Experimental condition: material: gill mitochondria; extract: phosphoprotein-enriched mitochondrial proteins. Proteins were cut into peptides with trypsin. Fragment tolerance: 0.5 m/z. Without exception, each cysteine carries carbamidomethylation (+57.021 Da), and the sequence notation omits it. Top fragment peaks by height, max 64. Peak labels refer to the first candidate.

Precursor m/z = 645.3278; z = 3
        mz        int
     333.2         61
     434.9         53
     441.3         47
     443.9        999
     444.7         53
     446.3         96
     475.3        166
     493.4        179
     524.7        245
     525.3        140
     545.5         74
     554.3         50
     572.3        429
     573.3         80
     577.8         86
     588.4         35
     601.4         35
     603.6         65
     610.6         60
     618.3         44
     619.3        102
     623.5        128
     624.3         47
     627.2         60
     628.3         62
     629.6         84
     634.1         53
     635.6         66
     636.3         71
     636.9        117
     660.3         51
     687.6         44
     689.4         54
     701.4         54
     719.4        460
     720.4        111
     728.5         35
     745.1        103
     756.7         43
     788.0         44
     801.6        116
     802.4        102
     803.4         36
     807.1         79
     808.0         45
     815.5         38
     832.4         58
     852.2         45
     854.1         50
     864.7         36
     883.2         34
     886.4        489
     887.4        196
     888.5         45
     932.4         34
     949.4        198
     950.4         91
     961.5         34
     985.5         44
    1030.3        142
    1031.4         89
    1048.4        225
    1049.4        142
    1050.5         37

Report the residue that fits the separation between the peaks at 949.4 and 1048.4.
The spacing comes out at 99.0. That corresponds to valine (V), residue mass 99.1.

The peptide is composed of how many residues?
It has 17 residues.

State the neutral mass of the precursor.
It is 1932.962 Da, since (m/z − 1.00728) × 3 gives that value.

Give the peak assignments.
| m/z | ion |
|---|---|
| 333.2 | y3+ |
| 446.3 | y4+ |
| 660.3 | y6+ |
| 886.4 | y8+ |
| 443.9 | y8++ |
| 985.5 | y9+ |
| 493.4 | y9++ |
| 623.5 | y11++ |
| 689.4 | b6+ |
| 949.4 | b8+ |
| 475.3 | b8++ |
| 1048.4 | b9+ |
| 524.7 | b9++ |
| 745.1 | b13++ |
| 932.4 | b8-NH3+ |
| 887.4 | y8+ iso1 |
| 950.4 | b8+ iso1 |
| 1049.4 | b9+ iso1 |

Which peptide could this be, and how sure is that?
#1 VSENMQLFVPEDVLTGR (0.99)

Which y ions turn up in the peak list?
y3, y4, y6, y8, y9 and y11.